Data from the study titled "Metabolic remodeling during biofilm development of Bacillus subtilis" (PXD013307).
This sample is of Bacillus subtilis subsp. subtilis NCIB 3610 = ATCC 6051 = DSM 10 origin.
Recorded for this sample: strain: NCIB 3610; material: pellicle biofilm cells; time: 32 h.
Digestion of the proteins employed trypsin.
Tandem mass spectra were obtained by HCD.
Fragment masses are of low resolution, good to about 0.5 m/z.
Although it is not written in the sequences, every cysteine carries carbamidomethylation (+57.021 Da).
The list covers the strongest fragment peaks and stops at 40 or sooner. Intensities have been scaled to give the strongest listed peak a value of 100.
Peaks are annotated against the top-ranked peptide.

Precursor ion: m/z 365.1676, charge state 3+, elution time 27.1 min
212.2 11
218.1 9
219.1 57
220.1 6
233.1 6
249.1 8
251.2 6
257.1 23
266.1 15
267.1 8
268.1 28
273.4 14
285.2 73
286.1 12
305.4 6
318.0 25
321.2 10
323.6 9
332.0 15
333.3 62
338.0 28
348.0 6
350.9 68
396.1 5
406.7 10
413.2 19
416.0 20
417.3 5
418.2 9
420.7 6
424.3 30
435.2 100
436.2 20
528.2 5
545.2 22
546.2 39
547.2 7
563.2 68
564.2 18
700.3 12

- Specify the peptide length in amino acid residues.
  8 residues in total.

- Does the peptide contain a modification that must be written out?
  No modifications to list.

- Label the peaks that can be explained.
  m/z 218.1: y3++
m/z 219.1: a2+
m/z 257.1: b4-H2O++
m/z 266.1: b4++
m/z 338.0: y2+
m/z 350.9: y5++
m/z 417.3: y3-H2O+
m/z 418.2: y3-NH3+
m/z 424.3: y6++
m/z 435.2: y3+
m/z 436.2: y3+ M+1
m/z 563.2: y4+
m/z 564.2: y4+ M+1
m/z 700.3: y5+

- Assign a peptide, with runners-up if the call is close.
  DMFHQPYR
ID confidence: secure, 99%
Other possibilities: none close